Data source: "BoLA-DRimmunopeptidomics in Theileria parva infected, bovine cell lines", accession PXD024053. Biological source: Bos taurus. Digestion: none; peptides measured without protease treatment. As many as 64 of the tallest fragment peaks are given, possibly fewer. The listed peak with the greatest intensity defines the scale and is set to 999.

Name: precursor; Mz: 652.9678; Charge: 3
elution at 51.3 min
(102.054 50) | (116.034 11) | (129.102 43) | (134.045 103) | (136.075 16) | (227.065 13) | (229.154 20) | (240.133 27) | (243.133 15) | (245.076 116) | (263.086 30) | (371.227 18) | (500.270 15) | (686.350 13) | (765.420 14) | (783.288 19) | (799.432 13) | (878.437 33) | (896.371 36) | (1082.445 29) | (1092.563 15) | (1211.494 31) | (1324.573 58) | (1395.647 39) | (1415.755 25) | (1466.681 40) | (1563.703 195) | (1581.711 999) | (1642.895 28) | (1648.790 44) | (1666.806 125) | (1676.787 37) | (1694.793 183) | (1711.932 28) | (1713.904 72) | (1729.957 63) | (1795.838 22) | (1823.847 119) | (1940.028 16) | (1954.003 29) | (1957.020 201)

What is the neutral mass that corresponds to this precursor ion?
1955.882 Da, obtained as 3 × (m/z − 1.00728).

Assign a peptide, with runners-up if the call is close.
EKIEWLESHQDADIED
Confidence in the match: 99%

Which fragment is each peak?
134.045 -> y1 +D; 263.086 -> y2 +E; 371.227 -> b3 +EKI; 500.270 -> b4 +E; 686.350 -> b5 +W; 799.432 -> b6 +L; 1395.647 -> b11; 1466.681 -> b12 +A; 1581.711 -> b13 +D; 1694.793 -> b14 +I; 1823.847 -> b15 +E; 116.034 -> y1-18; 245.076 -> y2-18; 240.133 -> b2-18; 1563.703 -> b13-18; 1676.787 -> b14-18; 102.054 -> a1; 1666.806 -> a14; 1795.838 -> a15; 243.133 -> int IE

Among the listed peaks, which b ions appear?
b3, b4, b5, b6, b11, b12, b13, b14 and b15.

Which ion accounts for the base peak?
m/z 1581.711 is assigned as b13, that is, the first 13 residues (EKIEWLESHQDAD), charge 1+.

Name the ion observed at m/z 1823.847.
You are looking at b15 at m/z 1823.847, which corresponds to the first 15 residues (EKIEWLESHQDADIE), charge 1+.

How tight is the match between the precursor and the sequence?
We calculate m/z 652.9656, so the error is +3.4 ppm.